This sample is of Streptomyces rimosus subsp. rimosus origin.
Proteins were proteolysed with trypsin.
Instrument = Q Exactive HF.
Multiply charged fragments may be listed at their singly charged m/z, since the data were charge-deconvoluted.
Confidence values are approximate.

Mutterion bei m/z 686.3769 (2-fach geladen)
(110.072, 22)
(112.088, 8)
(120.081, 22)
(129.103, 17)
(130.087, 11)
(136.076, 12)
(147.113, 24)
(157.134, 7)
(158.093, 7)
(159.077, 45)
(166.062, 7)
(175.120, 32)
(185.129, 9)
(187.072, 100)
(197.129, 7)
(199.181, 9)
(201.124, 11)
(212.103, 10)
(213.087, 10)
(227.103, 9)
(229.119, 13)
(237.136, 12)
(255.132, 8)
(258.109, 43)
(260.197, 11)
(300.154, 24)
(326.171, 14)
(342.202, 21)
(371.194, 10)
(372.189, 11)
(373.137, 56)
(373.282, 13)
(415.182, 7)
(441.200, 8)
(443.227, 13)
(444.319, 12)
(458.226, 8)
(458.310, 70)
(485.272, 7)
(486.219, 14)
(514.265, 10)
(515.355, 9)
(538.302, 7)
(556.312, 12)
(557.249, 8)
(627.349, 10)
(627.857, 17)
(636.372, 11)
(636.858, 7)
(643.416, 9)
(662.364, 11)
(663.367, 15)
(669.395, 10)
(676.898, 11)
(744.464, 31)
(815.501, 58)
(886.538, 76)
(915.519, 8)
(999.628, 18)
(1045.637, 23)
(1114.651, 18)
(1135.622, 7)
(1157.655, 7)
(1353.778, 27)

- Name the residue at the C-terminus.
  Lysine (K)

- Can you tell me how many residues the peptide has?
  The peptide has 14 residues.

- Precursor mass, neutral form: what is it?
  Result 1370.739 Da; calc: (m/z − 1.00728) × 2.

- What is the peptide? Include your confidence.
  DAADLAATQAALIK, probability 0.99

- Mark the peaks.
  y1-H2O	129.10
y1-NH3	130.09
y1	147.11
LA-CO internal	157.13
a2	159.08
LA internal	185.13
b2	187.07
DL-CO internal	201.12
DL internal	229.12
b3	258.11
y2	260.20
ADL internal	300.15
AADL internal	371.19
AATQ internal	372.19
b4	373.14
y3	373.28
y4	444.32
a5	458.23
b5	486.22
y5	515.36
y6	643.42
y7	744.46
y8	815.50
y9	886.54
y10	999.63
y11	1114.65